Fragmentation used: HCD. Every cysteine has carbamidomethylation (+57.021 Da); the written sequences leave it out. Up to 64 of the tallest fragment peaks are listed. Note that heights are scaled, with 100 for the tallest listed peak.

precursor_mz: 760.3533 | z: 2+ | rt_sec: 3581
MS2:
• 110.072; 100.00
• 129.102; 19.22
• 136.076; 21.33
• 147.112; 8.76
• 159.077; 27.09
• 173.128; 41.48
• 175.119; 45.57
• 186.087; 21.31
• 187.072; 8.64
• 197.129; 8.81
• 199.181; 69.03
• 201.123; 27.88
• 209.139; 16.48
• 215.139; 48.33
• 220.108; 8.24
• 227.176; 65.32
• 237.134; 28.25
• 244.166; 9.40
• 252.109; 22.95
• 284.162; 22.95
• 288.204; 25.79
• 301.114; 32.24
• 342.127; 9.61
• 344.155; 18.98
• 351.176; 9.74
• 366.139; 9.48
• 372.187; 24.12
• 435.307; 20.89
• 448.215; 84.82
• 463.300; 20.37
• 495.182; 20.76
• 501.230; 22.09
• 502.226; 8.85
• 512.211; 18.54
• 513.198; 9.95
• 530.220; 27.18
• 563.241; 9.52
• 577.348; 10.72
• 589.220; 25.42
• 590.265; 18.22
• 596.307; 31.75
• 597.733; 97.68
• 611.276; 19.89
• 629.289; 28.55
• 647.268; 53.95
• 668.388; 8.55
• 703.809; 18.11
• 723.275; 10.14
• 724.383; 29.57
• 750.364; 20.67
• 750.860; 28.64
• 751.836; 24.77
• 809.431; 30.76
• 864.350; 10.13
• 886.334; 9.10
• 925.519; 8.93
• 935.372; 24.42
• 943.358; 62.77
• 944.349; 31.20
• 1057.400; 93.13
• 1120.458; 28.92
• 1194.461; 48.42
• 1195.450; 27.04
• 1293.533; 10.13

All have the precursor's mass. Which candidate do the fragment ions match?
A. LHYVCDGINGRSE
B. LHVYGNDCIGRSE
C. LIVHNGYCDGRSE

The answer is C. The b and y ion matches total 2 for A, 2 for B and 14 for C.

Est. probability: 99%
Assigned peaks:
m/z 110.072: imm H
m/z 597.733: y10^2
m/z 1057.400: y9
m/z 448.215: y4
m/z 199.181: a2
m/z 227.176: b2
m/z 943.358: y8
m/z 647.268: y11^2
m/z 1194.461: y10
m/z 237.134: VH internal
m/z 589.220: y10-NH3^2
m/z 751.836: p-NH3^2
m/z 252.109: HN internal
m/z 136.076: imm Y
m/z 435.307: a4
m/z 463.300: b4
m/z 703.809: y12^2
m/z 209.139: VH-CO internal
m/z 577.348: b5
m/z 723.275: y6
m/z 1293.533: y11
m/z 351.176: VHN internal
m/z 563.241: y5
m/z 886.334: y7